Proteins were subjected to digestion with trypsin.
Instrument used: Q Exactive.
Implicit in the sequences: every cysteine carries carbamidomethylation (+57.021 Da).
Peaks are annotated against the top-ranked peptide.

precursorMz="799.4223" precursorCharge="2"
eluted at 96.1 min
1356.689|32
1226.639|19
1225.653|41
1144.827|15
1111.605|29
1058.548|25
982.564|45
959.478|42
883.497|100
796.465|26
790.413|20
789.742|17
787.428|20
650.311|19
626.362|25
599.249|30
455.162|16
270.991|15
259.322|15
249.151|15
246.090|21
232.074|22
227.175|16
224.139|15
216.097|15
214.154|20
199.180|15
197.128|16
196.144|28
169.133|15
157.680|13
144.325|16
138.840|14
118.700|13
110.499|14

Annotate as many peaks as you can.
{"626.362": "y6", "796.465": "y8 +GL", "883.497": "y9 +S", "982.564": "y10 +V", "1111.605": "y11 +E", "1225.653": "y12 +N", "1356.689": "y13 +M", "224.139": "b2-18", "599.249": "b5-17", "214.154": "a2", "790.413": "precursor-18(2+)", "246.090": "MN internal"}

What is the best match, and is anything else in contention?
QLMNEVSGLSLGPPR (0.99)

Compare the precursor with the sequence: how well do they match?
Calc. m/z 799.4220, error +0.4 ppm.

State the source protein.
N-acetylneuraminate lyase (npl, A0A671X4G8), residues 271 to 285.

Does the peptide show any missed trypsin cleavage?
No.